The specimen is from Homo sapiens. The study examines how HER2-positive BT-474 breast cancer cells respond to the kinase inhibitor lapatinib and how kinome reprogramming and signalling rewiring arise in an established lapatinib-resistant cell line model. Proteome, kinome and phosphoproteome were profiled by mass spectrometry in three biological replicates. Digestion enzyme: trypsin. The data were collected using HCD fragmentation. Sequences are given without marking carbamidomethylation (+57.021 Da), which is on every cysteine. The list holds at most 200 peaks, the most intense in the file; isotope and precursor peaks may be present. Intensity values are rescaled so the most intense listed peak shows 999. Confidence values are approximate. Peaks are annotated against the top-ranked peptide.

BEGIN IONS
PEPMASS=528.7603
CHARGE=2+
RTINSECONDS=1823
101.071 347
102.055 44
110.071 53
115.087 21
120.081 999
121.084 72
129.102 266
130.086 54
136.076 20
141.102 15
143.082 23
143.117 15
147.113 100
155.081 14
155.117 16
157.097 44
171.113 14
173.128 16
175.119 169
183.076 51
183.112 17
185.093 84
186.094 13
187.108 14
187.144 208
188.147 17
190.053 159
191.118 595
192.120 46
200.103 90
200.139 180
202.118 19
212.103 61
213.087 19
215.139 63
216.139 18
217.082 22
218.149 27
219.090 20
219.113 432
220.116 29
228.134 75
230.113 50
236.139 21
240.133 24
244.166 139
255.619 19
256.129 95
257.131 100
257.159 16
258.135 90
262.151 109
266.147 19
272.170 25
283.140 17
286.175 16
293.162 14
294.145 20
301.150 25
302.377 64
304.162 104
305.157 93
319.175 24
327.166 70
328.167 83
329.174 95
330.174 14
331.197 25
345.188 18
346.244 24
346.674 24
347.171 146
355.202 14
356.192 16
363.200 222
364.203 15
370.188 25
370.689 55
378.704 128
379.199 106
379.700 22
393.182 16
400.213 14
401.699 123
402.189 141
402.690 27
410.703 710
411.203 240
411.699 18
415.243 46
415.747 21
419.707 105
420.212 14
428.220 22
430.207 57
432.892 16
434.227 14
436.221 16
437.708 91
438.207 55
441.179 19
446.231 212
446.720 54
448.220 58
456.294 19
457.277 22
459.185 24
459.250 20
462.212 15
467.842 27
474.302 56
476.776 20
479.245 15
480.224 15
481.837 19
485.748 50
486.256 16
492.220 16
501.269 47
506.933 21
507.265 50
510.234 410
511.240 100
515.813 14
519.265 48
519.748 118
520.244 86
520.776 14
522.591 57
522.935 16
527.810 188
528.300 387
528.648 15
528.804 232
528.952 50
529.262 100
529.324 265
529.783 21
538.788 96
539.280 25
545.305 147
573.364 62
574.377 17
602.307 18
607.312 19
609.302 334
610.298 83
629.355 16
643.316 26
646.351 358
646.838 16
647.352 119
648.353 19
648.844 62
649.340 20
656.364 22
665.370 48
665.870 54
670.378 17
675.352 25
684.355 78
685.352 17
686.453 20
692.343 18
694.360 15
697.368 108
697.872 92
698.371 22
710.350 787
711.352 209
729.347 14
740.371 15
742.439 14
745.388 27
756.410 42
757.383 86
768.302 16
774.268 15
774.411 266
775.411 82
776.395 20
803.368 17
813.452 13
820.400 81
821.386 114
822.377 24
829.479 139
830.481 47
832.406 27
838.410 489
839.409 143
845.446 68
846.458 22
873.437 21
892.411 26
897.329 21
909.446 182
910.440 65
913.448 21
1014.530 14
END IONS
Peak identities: y1 +R 175.12, y2 +S 262.15, y3 +T 363.20, y4 +M[+15.9949] 510.23, y4^2 255.62, y5 +V 609.30, y5^2 305.16, y6 +T 710.35, y7 +Q 838.41, y7^2 419.71, y8 +A 909.45, b2 +FA 219.11, b3 +Q 347.17, b4 +T 448.22, y3-18 345.19, y4-18 492.22, y5-64 545.31, y6-64 646.35, y6-18 692.34, y6-18^2 346.67, y7-64 774.41, y7-18 820.40, y7-17 821.39, y7-18^2 410.70, y8-64 845.45, b4-18 430.21, a2 191.12, a3 319.18, internal AQ 200.10, internal QT-28 202.12, internal QT-18 212.10, internal QT 230.11, internal AQT-18 283.14, internal AQT 301.15, imm Q 101.07, imm F 120.08, imm F isotope 121.08, a2 isotope 192.12, b2 isotope 220.12, y3 isotope 364.20, y7-18^2 isotope 411.20, y7^2 isotope 420.21, y4 isotope 511.24, y6-64 isotope 647.35, y6-64 2nd isotope 648.35, y6 isotope 711.35, y7-64 isotope 775.41, y7 isotope 839.41
Peptide matches:
1) FAQTVM[+15.9949]TSR (99%)
Chemical formula: C44H73N13O15S | Mass error: -0.9 ppm | Protein match: Interleukin-1 receptor-associated kinase 4 (IRAK4, Q9NWZ3) | Location: 339-347 | Protein's organism: Homo sapiens | Neutral mass: 1055.506 Da | Order not shown by the fragments: none